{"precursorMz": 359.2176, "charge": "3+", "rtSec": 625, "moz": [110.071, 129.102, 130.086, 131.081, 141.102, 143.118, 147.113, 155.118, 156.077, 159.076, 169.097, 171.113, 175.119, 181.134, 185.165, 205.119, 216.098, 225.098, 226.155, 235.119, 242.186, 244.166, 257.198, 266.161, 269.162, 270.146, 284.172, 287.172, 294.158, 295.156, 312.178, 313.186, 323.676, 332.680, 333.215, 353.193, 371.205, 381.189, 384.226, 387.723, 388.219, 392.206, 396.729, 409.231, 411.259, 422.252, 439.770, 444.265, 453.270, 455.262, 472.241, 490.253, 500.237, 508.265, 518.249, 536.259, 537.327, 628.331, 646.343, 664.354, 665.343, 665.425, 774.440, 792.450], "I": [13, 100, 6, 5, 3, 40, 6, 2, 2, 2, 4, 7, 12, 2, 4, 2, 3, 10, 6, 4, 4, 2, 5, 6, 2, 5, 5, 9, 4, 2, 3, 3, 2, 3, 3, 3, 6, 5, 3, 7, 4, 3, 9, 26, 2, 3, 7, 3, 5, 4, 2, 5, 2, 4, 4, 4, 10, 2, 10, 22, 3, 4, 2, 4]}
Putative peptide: AVLKGVHSHK (prob. 99%)
Modified residues: none
Formula: C48H82N16O12
Error: +1.1 ppm
Intensity explained: 63%
Cleavages seen: 7 of 9
From protein: Large ribosomal subunit protein uL23 (RPL23A, P62750)
Protein positions: 27-36
Neutral mass: 1074.631 Da
Residues whose order the peaks leave open: A1-V2, G5-V6
Assigned peaks:
ion	m/z
imm H	110.071
y1-H2O	129.102
y1-NH3	130.086
a2	143.118
y1	147.113
b2	171.113
b5-H2O(2+)	226.155
y2-H2O	266.161
y2	284.172
GVH internal	294.158
y6-H2O(2+)	323.676
y6(2+)	332.680
y3-H2O	353.193
y3	371.205
GVHS internal	381.189
y7-H2O(2+)	387.723
y7-NH3(2+)	388.219
y7(2+)	396.729
KGVH internal	422.252
y8-H2O(2+)	444.265
y8(2+)	453.270
y4-H2O	490.253
y4	508.265
y6-H2O	646.343
y6	664.354
y7-H2O	774.440
y7	792.450

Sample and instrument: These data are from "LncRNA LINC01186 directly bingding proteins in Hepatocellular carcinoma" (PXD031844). Sample source (organism): Homo sapiens. Proteins were cut into peptides with trypsin. The mass spectrometer used was Orbitrap Fusion, with HCD as the fragmentation method.